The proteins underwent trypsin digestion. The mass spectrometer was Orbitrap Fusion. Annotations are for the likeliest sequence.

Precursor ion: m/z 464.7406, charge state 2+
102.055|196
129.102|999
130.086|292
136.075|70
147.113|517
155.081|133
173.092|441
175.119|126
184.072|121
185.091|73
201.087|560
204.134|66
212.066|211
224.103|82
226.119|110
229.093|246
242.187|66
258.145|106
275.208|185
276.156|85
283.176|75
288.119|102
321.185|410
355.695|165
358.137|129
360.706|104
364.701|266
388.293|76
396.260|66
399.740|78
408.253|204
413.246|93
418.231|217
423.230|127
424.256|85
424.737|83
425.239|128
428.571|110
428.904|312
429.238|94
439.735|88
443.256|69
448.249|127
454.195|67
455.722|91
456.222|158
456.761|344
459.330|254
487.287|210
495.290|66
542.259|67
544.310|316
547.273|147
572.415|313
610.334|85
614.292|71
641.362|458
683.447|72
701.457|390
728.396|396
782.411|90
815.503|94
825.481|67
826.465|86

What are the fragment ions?
147.113 → y1 +K
204.134 → y2 +G
487.287 → y5 +PSV
544.310 → y6 +G
641.362 → y7 +P
321.185 → y7(2+)
728.396 → y8 +S
364.701 → y8(2+)
201.087 → b2 +AE
288.119 → b3 +S
129.102 → y1-H2O
130.086 → y1-NH3
355.695 → y8-H2O(2+)
173.092 → a2
102.055 → imm E

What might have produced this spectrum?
{"AESPGPSVGK": "99%"}
Looks chimeric with: NNELAIKK, charge 2, m/z 465.27; its peaks: b2 229.093, y2 275.208, b3 358.137, y3 388.293, y4 459.330, b5 542.259, y5 572.415, y6 701.457, y7 815.503